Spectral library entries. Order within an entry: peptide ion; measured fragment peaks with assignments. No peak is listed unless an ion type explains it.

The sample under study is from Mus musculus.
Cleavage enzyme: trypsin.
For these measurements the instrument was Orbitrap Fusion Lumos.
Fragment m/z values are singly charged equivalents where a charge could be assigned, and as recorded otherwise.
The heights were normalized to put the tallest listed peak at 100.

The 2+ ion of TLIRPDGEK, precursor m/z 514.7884
129.102	13 (y1-H2O)
130.086	14 (y1-NH3)
147.113	21 (y1)
187.144	49 (a2)
215.139	14 (b2)
258.146	3 (y2-H2O)
276.156	2 (y2)
333.178	18 (y3)
399.152	3 (internal PDGE)
482.273	4 (internal IRPD)
484.325	9 (b4)
505.786	7 (precursor-H2O++)
506.279	2 (precursor-NH3++)
527.250	5 (y5-H2O)
545.259	8 (y5)
683.347	2 (y6-H2O)
684.333	3 (y6-NH3)
696.405	36 (b6)
701.359	12 (y6)
753.425	12 (b7)
796.430	7 (y7-H2O)
797.419	5 (y7-NH3)
814.443	47 (y7)
854.474	24 (a8)
882.468	35 (b8)
927.529	12 (y8)
1028.576	100 (precursor)
Posterior probability: 99%

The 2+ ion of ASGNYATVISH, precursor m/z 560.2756
110.071	21 (imm(H))
131.081	22 (a2)
136.075	72 (imm(Y))
156.076	84 (y1)
159.076	37 (b2)
198.087	16 (b3-H2O)
225.098	20 (y2-H2O)
243.108	100 (y2)
259.103	28 (internal SGN)
356.193	52 (y3)
455.261	24 (y4)
556.310	56 (y5)
627.345	70 (y6)
790.410	29 (y7)
904.440	53 (y8)
Posterior probability: 99%

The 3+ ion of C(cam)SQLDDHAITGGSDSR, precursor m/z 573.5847
175.118	59 (y1)
220.074	22 (a2)
248.069	12 (b2)
262.150	64 (y2)
358.116	9 (b3-H2O)
376.130	8 (b3)
428.669	11 (b7++)
455.178	9 (b8-H2O++)
500.746	10 (y10++)
521.229	9 (y5)
578.253	40 (y6)
663.280	11 (b13-NH3++)
672.313	20 (y13++)
679.300	100 (y7)
727.830	14 (y14-NH3++)
792.384	64 (y8)
863.420	56 (y9)
927.358	10 (b8)
Posterior probability: 99%

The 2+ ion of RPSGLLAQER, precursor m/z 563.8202
112.087	9 (imm(R-NH3))
157.109	24 (y1-H2O)
158.093	12 (y1-NH3)
175.119	58 (y1)
258.145	14 (internal SGL)
287.135	7 (y2-NH3)
371.229	5 (internal SGLL)
485.770	10 (y9++)
503.259	6 (y4)
511.301	8 (b5)
554.816	56 (precursor-H2O++)
596.386	8 (a6)
607.356	6 (b6-NH3)
616.346	7 (y5)
624.384	24 (b6)
667.424	8 (a7)
678.398	6 (b7-NH3)
695.421	31 (b7)
786.450	10 (y7)
795.484	6 (a8)
823.480	20 (b8)
873.478	24 (y8)
924.525	25 (a9)
935.488	6 (b9-NH3)
952.519	49 (b9)
970.530	100 (y9)
Posterior probability: 99%